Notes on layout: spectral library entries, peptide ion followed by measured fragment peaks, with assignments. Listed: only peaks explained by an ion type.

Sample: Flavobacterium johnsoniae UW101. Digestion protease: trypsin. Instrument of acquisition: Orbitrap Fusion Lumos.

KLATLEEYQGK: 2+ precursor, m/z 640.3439
[129.101, 1.000] "y1-H2O"|[130.085, 0.141] "y1-NH3"|[136.075, 0.121] "Y immonium"|[147.112, 0.199] "y1"|[186.123, 0.059] "y2-H2O"|[187.106, 0.059] "y2-NH3"|[204.133, 0.121] "y2"|[224.175, 0.077] "b2-H2O"|[242.186, 0.042] "b2"|[315.165, 0.101] "y3-NH3"
[332.192, 0.080] "y3"|[495.253, 0.140] "y4"|[624.298, 0.094] "y5"|[631.833, 0.052] "precursor-NH3(2+)"|[753.337, 0.134] "y6"|[785.437, 0.059] "b7"|[866.420, 0.124] "y7"|[948.505, 0.066] "b8"|[967.468, 0.120] "y8"|[1020.498, 0.052] "y9-H2O"
[1038.504, 0.345] "y9"|[1151.588, 0.206] "y10"
Posterior probability: 99%

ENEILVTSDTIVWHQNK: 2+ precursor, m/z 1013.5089
[215.138, 0.068] "int TI"|[226.081, 0.384] "b2-H2O"|[227.174, 0.059] "int IL"|[243.133, 0.129] "int EI"|[244.092, 0.445] "b2"|[261.154, 0.063] "y2"|[266.123, 0.217] "int HQ"|[324.144, 0.161] "int WH"|[355.123, 0.656] "b3-H2O"|[356.216, 0.060] "int EIL"
[357.175, 0.214] "int NEI"|[371.202, 0.163] "y3-H2O"|[372.186, 0.192] "y3-NH3"|[373.133, 1.000] "b3"|[389.212, 0.161] "y3"|[423.212, 0.077] "int VWH"|[452.202, 0.148] "int WHQ"|[458.223, 0.092] "a4"|[468.207, 0.265] "b4-H2O"|[469.191, 0.083] "b4-NH3"
[470.259, 0.060] "int NEIL"|[486.217, 0.347] "b4"|[508.260, 0.075] "y4-H2O"|[509.246, 0.082] "y4-NH3"|[526.271, 0.707] "y4"|[566.245, 0.054] "int WHQN"|[571.306, 0.068] "a5"|[581.290, 0.087] "b5-H2O"|[582.278, 0.062] "b5-NH3"|[599.300, 0.215] "b5"
[695.323, 0.099] "y5-NH3"|[698.368, 0.071] "b6"|[712.349, 0.581] "y5"|[794.391, 0.048] "y6-NH3"|[811.416, 0.295] "y6"|[924.499, 0.060] "y7"|[1025.545, 0.145] "y8"|[1140.572, 0.080] "y9"|[1227.603, 0.204] "y10"|[1311.629, 0.080] "y11-NH3"
[1328.650, 0.443] "y11"|[1427.717, 0.261] "y12"|[1523.781, 0.048] "y13-NH3"|[1540.800, 0.197] "y13"
Posterior probability: 99%

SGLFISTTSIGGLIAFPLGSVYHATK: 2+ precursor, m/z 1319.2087
[209.102, 0.074] "int HA"|[211.143, 0.065] "int PL"|[258.144, 0.552] "b3"|[301.129, 0.079] "int YH"|[319.197, 0.115] "y3"|[348.190, 0.069] "int FIS"|[377.217, 0.246] "a4"|[387.203, 0.065] "b4-H2O"|[405.211, 0.506] "b4"|[438.242, 0.081] "y4-H2O"
[456.254, 0.322] "y4"|[490.301, 0.109] "a5"|[500.285, 0.078] "b5-H2O"|[518.295, 0.190] "b5"|[617.325, 0.075] "int PLGSVY"|[619.318, 0.321] "y5"|[805.418, 0.132] "y7"|[862.436, 0.218] "y8"|[975.520, 0.066] "y9"|[1054.557, 0.091] "y10-H2O"
[1072.572, 1.000] "y10"|[1201.630, 0.069] "y11-H2O"|[1219.640, 0.311] "y11"|[1290.676, 0.381] "y12"|[1403.765, 0.310] "y13"|[1516.846, 0.110] "y14"|[1573.864, 0.238] "y15"|[1630.884, 0.492] "y16"
Posterior probability: 99%

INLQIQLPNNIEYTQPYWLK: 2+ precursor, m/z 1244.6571
[200.139, 0.101] "a2"|[211.107, 0.124] "b2-NH3"|[212.102, 0.070] "int PN"|[214.153, 0.126] "int LQ-CO"|[228.133, 1.000] "b2"|[233.128, 0.072] "int PY-CO"|[242.149, 0.553] "int LQ"|[260.196, 0.082] "y2"|[261.122, 0.223] "int PY"|[326.145, 0.227] "int PNN"
[341.217, 0.549] "b3"|[355.233, 0.226] "int LQI"|[356.191, 0.366] "int NLQ"|[370.207, 0.156] "int QIQ"|[439.229, 0.136] "int LPNN"|[446.274, 0.198] "y3"|[447.201, 0.267] "int PYW"|[451.266, 0.093] "b4-H2O"|[452.248, 0.227] "b4-NH3"|[469.275, 0.469] "b4"
[483.292, 0.089] "int LQIQ"|[560.285, 0.152] "int PYWL"|[565.334, 0.187] "b5-NH3"|[568.269, 0.194] "int PNNIE"|[582.357, 0.201] "b5"|[693.388, 0.093] "b6-NH3"|[706.389, 0.866] "y5"|[710.416, 0.117] "b6"|[731.330, 0.134] "int PNNIEY"|[806.466, 0.092] "b7-NH3"
[817.421, 0.204] "y6-NH3"|[935.494, 0.149] "y7"|[1098.559, 0.207] "y8"|[1227.595, 0.149] "y9"|[1228.597, 0.151] "y9 M+1"|[1454.712, 0.073] "y11"|[1665.817, 0.411] "y13"
Posterior probability: 99%

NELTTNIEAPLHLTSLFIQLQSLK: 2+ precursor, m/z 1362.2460
[216.097, 0.330] "a2"|[226.081, 0.173] "b2-H2O"|[242.149, 0.199] "int IQ"|[244.092, 1.000] "b2"|[260.195, 0.126] "y2"|[317.144, 0.114] "int TTN"|[329.181, 0.214] "a3"|[339.164, 0.100] "b3-H2O"|[347.227, 0.543] "y3"|[348.200, 0.118] "int PLH"
[357.175, 0.775] "b3"|[430.228, 0.192] "a4"|[440.212, 0.268] "b4-H2O"|[457.274, 0.171] "y4-H2O"|[458.223, 0.436] "b4"|[458.259, 0.199] "y4-NH3"|[475.285, 0.346] "y4"|[541.259, 0.330] "b5-H2O"|[562.329, 0.113] "int PLHLT"|[588.369, 0.415] "y5"
[649.363, 0.110] "int PLHLTS"|[655.302, 0.138] "b6-H2O"|[656.287, 0.128] "b6-NH3"|[673.312, 0.115] "b6"|[699.398, 0.179] "y6-NH3"|[716.426, 0.441] "y6"|[769.371, 0.208] "b7-NH3"|[786.396, 0.250] "b7"|[829.510, 0.267] "y7"|[898.413, 0.151] "b8-NH3"
[976.578, 0.450] "y8"|[1089.661, 0.137] "y9"|[1176.693, 0.270] "y10"|[1277.739, 0.502] "y11"|[1333.671, 0.237] "b12"|[1390.823, 0.321] "y12"|[1446.750, 0.168] "b13"|[1527.880, 0.326] "y13"|[1720.989, 0.103] "y15-NH3"|[1738.015, 0.635] "y15"
[1809.056, 0.264] "y16"|[1938.089, 0.236] "y17"
Posterior probability: 99%